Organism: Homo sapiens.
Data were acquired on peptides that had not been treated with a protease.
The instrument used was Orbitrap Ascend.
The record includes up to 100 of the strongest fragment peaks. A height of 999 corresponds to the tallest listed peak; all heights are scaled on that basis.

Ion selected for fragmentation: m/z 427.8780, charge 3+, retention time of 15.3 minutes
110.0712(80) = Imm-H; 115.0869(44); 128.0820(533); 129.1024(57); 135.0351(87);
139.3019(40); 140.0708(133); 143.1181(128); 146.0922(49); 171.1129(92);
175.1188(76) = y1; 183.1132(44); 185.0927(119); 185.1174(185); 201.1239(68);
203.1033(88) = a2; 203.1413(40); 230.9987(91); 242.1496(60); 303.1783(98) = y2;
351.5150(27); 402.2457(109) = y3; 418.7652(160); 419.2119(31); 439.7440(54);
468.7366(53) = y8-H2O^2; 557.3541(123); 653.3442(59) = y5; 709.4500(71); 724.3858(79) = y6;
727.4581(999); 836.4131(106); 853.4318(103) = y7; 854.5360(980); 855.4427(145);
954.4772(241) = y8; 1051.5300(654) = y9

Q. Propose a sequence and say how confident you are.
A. ETPTEANHVQR 0.99

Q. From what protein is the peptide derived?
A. Sodium/hydrogen exchanger 9B2 (SLC9B2, Q86UD5), residues 61 to 71.

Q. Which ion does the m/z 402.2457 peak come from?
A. That peak, m/z 402.2457, is y3: the last 3 residues (VQR), charge 1+.

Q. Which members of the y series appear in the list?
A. y1, y2, y3, y5, y6, y7, y8 and y9.

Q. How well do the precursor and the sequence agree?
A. Theoretical m/z = 427.8776, thus error = +1.0 ppm.